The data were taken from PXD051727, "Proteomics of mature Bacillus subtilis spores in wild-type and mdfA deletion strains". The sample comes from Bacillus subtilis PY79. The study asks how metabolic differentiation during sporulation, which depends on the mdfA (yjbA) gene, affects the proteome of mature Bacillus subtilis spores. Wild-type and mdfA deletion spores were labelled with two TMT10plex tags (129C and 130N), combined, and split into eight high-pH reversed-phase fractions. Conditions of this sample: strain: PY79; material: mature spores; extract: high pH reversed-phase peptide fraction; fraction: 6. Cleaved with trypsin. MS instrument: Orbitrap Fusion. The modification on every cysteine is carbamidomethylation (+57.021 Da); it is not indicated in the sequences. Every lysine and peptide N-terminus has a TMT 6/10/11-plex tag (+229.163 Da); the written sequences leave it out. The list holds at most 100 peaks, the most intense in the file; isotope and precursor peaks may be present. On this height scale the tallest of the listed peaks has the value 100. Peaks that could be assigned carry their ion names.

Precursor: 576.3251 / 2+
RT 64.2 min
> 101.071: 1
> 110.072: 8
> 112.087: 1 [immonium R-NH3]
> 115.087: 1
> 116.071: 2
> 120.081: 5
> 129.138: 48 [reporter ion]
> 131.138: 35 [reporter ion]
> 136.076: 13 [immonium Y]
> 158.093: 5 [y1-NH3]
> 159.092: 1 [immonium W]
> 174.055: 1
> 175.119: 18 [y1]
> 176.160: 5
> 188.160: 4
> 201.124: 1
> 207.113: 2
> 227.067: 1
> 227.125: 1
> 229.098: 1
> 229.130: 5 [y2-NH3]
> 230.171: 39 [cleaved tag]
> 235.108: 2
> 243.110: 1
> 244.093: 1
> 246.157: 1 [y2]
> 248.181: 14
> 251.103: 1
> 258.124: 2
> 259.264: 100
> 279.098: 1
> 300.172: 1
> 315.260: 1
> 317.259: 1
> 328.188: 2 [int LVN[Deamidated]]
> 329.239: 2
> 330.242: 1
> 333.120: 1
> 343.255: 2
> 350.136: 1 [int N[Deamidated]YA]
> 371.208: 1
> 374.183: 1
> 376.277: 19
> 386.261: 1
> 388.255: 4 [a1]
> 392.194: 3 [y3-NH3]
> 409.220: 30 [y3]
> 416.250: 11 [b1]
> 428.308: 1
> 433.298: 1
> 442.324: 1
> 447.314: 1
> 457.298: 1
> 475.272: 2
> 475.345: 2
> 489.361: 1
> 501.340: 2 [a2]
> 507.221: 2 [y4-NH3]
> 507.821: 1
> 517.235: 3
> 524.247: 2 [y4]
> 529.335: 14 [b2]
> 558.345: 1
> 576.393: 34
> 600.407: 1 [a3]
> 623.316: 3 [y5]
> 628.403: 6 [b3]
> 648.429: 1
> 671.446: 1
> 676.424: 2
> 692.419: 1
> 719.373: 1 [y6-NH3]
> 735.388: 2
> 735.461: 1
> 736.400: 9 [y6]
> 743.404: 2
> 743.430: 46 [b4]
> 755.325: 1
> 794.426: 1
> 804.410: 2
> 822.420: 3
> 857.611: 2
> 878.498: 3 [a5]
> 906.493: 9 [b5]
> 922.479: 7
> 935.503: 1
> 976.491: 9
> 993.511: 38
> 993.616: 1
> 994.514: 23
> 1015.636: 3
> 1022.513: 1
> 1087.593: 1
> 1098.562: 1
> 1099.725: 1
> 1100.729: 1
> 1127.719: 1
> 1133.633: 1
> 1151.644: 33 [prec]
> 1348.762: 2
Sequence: WLVN[Deamidated]YAR (99%)
Chemical formula: C52[13C]4H83N12[15N]O13; Mass error: +1.6 ppm; Share of listed intensity explained: 50%; Protein match: Small ribosomal subunit protein uS7 (rpsG, P21469); Location: 103-109; Taxon: Bacillus subtilis; Observed mass: 1150.636 Da; Order taken from the database: none